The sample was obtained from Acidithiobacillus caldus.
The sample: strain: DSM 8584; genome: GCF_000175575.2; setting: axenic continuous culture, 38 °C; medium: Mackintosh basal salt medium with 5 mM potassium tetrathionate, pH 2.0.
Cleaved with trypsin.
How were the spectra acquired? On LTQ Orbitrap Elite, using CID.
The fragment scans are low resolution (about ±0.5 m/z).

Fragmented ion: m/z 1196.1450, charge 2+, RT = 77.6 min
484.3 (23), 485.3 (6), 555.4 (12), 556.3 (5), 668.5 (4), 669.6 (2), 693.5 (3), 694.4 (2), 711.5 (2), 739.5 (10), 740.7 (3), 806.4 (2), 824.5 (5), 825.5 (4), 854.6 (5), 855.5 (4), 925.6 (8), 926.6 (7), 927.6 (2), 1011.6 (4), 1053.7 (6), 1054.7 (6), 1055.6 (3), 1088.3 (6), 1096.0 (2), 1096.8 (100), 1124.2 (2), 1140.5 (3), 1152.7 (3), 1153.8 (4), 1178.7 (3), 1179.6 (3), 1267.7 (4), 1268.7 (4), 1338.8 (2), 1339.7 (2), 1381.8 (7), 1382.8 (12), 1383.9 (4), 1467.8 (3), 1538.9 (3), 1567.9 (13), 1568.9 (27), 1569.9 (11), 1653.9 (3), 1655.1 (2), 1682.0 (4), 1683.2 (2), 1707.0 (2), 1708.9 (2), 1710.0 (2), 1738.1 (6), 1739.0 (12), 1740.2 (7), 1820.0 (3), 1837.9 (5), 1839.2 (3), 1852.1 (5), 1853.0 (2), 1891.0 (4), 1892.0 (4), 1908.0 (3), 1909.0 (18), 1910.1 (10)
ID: ISPQDLGIWNDVQADALAPIVR - very high
Mods: none | Molecular formula: C107H171N29O33 | Theoretical neutral mass: 2390.2594 Da | Error: +6.7 ppm | Explained intensity: 33% | Bond coverage: 13 of 21 | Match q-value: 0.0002 | Residues whose order the peaks leave open: I1-L6, P19-R22
Assignments: 484.3 (y4) | 485.3 (y4 iso1) | 555.4 (y5) | 556.3 (y5 iso1) | 668.5 (y6) | 669.6 (y6 iso1) | 693.5 (b7-H2O) | 711.5 (b7) | 739.5 (y7) | 740.7 (y7 iso1) | 806.4 (b8-H2O) | 824.5 (b8) | 854.6 (y8) | 925.6 (y9) | 1053.7 (y10) | 1152.7 (y11) | 1267.7 (y12) | 1338.8 (b12) | 1381.8 (y13) | 1567.9 (y14) | 1707.0 (b16-NH3) | 1738.1 (y16) | 1820.0 (b17-NH3) | 1891.0 (b18-NH3) | 1892.0 (b18-NH3 iso1) | 1908.0 (b18)